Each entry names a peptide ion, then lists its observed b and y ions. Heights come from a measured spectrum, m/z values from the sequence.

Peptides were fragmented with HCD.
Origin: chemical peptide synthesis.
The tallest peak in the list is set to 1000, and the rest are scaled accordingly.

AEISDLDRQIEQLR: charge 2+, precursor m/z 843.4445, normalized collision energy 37
Mz 1511.770 i 50 label b13
Mz 1398.686 i 100 label b12
Mz 1270.627 i 230 label b11
Mz 1141.585 i 50 label b10
Mz 1028.501 i 90 label b9
Mz 942.548 i 20 label y7
Mz 900.442 i 90 label b8
Mz 786.447 i 270 label y6
Mz 756.389 i 10 label b13++
Mz 744.341 i 20 label b7
Mz 743.405 i 410 label y12++
Mz 686.863 i 50 label y11++
Mz 658.388 i 160 label y5
Mz 643.347 i 70 label y10++
Mz 629.314 i 20 label b6
Mz 585.833 i 910 label y9++
Mz 545.304 i 170 label y4
Mz 529.291 i 70 label y8++
Mz 516.230 i 70 label b5
Mz 514.754 i 10 label b9++
Mz 471.778 i 1000 label y7++
Mz 416.262 i 320 label y3
Mz 401.203 i 40 label b4
Mz 314.171 i 110 label b3
Mz 288.203 i 120 label y2
Mz 201.087 i 700 label b2
Mz 175.119 i 700 label y1

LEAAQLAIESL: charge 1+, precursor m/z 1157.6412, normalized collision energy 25
Mz 1026.547 i 200 label b10
Mz 939.515 i 440 label b9
Mz 915.515 i 20 label y9
Mz 844.477 i 20 label y8
Mz 810.472 i 690 label b8
Mz 773.440 i 70 label y7
Mz 697.388 i 1000 label b7
Mz 645.382 i 90 label y6
Mz 626.351 i 470 label b6
Mz 532.298 i 10 label y5
Mz 513.267 i 250 label b5
Mz 385.208 i 90 label b4
Mz 348.177 i 30 label y3
Mz 314.171 i 70 label b3
Mz 243.134 i 30 label b2

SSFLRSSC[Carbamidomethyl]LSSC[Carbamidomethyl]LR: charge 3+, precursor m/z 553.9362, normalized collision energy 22
Mz 1038.504 i 60 label b9
Mz 925.420 i 240 label b8
Mz 895.412 i 30 label y7
Mz 786.885 i 80 label y13++
Mz 765.389 i 50 label b7
Mz 743.369 i 1000 label y12++
Mz 735.382 i 210 label y6
Mz 678.357 i 30 label b6
Mz 669.834 i 470 label y11++
Mz 622.298 i 800 label y5
Mz 613.292 i 200 label y10++
Mz 591.325 i 40 label b5
Mz 563.271 i 100 label b10++
Mz 535.266 i 360 label y4
Mz 519.755 i 140 label b9++
Mz 463.213 i 160 label b8++
Mz 448.234 i 100 label y3
Mz 435.224 i 10 label b4
Mz 383.198 i 30 label b7++
Mz 368.195 i 50 label y6++
Mz 322.140 i 40 label b3
Mz 311.652 i 100 label y5++
Mz 288.203 i 10 label y2
Mz 268.136 i 30 label y4++
Mz 175.119 i 30 label y1
Mz 175.071 i 220 label b2

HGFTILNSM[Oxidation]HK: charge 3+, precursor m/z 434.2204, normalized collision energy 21
Mz 745.366 i 250 label y6
Mz 669.372 i 140 label b6
Mz 632.282 i 780 label y5
Mz 556.288 i 1000 label b5
Mz 553.787 i 30 label y9++
Mz 518.239 i 270 label y4
Mz 443.204 i 440 label b4
Mz 431.207 i 50 label y3
Mz 429.729 i 20 label y7++
Mz 373.187 i 260 label y6++
Mz 342.156 i 30 label b3
Mz 335.190 i 70 label b6++
Mz 316.645 i 120 label y5++
Mz 284.172 i 30 label y2
Mz 278.648 i 30 label b5++
Mz 259.623 i 20 label y4++
Mz 195.088 i 30 label b2
Mz 147.113 i 50 label y1

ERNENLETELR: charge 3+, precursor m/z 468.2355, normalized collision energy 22
Mz 885.406 i 60 label b7
Mz 760.420 i 80 label y6
Mz 756.363 i 250 label b6
Mz 647.336 i 590 label y5
Mz 643.279 i 550 label b5
Mz 529.237 i 80 label b4
Mz 518.293 i 1000 label y4
Mz 493.731 i 20 label b8++
Mz 443.207 i 70 label b7++
Mz 417.246 i 140 label y3
Mz 380.714 i 50 label y6++
Mz 378.685 i 130 label b6++
Mz 324.172 i 20 label y5++
Mz 322.143 i 120 label b5++
Mz 288.203 i 150 label y2
Mz 259.650 i 100 label y4++
Mz 175.119 i 50 label y1

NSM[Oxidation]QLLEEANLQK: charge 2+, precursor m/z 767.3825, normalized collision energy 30
Mz 1332.683 i 40 label y11
Mz 1185.647 i 250 label y10
Mz 1057.589 i 520 label y9
Mz 1032.467 i 20 label b9
Mz 944.505 i 1000 label y8
Mz 831.421 i 720 label y7
Mz 702.378 i 380 label y6
Mz 666.845 i 90 label y11++
Mz 590.260 i 270 label b5
Mz 573.336 i 250 label y5
Mz 502.298 i 190 label y4
Mz 477.176 i 240 label b4
Mz 388.255 i 110 label y3
Mz 349.118 i 270 label b3
Mz 275.171 i 150 label y2
Mz 202.082 i 90 label b2
Mz 147.113 i 130 label y1

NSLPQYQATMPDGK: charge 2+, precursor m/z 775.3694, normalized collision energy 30
Mz 1348.657 i 30 label y12
Mz 1235.573 i 1000 label y11
Mz 1138.520 i 80 label y10
Mz 1010.461 i 260 label y9
Mz 847.398 i 100 label y8
Mz 719.339 i 170 label y7
Mz 703.341 i 140 label b6
Mz 674.832 i 160 label y12++
Mz 648.302 i 190 label y6
Mz 618.290 i 930 label y11++
Mz 547.254 i 120 label y5
Mz 416.214 i 480 label y4
Mz 319.161 i 20 label y3
Mz 315.166 i 440 label b3
Mz 204.134 i 130 label y2
Mz 202.082 i 360 label b2
Mz 147.113 i 40 label y1

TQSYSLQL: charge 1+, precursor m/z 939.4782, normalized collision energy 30
Mz 808.384 i 110 label b7
Mz 680.325 i 110 label b6
Mz 567.241 i 140 label b5
Mz 480.209 i 100 label b4
Mz 373.245 i 90 label y3
Mz 317.146 i 610 label b3
Mz 260.160 i 390 label y2
Mz 230.114 i 1000 label b2

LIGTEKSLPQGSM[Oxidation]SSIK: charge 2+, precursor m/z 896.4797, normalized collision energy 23
Mz 1565.784 i 31 label y15
Mz 1532.762 i 31 label b15
Mz 1407.715 i 62 label y13
Mz 1278.672 i 125 label y12
Mz 1150.577 i 406 label y11
Mz 1067.609 i 62 label b10
Mz 1063.545 i 125 label y10
Mz 950.461 i 1000 label y9
Mz 842.498 i 562 label b8
Mz 839.938 i 94 label y16++
Mz 823.427 i 62 label b16++
Mz 783.396 i 562 label y15++
Mz 754.885 i 31 label y14++
Mz 729.414 i 125 label b7
Mz 725.350 i 62 label y7
Mz 704.361 i 62 label y13++
Mz 642.382 i 156 label b6
Mz 639.840 i 62 label y12++
Mz 514.287 i 94 label b5
Mz 434.261 i 31 label y4
Mz 227.175 i 62 label b2
Mz 147.113 i 62 label y1